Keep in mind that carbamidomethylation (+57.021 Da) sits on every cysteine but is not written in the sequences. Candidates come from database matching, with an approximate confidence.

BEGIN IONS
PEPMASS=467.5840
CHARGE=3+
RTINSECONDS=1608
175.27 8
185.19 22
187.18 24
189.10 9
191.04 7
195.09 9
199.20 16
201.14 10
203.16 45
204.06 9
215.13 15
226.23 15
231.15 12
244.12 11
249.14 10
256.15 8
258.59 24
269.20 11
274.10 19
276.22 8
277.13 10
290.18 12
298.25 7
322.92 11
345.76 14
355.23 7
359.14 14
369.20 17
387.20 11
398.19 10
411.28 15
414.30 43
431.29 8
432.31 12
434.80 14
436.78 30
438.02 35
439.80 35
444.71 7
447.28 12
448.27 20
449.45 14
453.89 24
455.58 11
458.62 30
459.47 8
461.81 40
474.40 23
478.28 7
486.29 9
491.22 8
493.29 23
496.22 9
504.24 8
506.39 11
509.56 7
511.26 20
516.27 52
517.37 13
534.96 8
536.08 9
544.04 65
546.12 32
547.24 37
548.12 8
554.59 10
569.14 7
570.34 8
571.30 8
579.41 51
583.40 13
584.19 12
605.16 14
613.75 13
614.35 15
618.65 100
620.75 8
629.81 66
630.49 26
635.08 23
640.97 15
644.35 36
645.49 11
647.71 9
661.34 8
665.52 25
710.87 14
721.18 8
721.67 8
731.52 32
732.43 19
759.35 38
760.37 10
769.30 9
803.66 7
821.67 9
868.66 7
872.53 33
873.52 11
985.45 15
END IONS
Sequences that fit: {"AATATILDKPEDR": "confident"}
Mods: none; Calculated mass: 1399.7307 Da; Error: -0.4 ppm; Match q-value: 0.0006; Taxon: Mus musculus; Order taken from the database: P10-E11
Peak labels:
175.27	y1
290.18	y2
516.27	y4
644.35	y5
759.35	y6
872.53	y7
436.78	y7(2+)
985.45	y8
493.29	y8(2+)
544.04	y9(2+)
579.41	y10(2+)
629.81	y11(2+)
665.52	y12(2+)
244.12	b3
613.75	b12(2+)
620.75	y11-H2O(2+)
398.19	b5-H2O
461.81	precursor-H2O(3+)
517.37	y4 isotope
645.49	y5 isotope
760.37	y6 isotope
873.52	y7 isotope

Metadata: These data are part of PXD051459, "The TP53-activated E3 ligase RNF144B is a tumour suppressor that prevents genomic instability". Organism of origin: Mus musculus. The study asks which proteins the TP53 target E3 ubiquitin ligase RNF144B controls during suppression of transformation. Oncogene-expressing (E1A and HRas G12V) mouse embryonic fibroblasts carrying a control shRNA against Renilla luciferase or an shRNA against Rnf144b were compared by label-free steady-state proteomics in three biological replicates each. Recorded for this sample: material: oncogene-expressing (E1A, HRas G12V) mouse embryonic fibroblasts; genotype: control shRNA (Renilla); medium: DMEM with 10% FBS. Proteins were proteolysed with trypsin. Spectra from Orbitrap Eclipse, fragmentation method HCD. Fragment masses are of low resolution, good to about 0.5 m/z.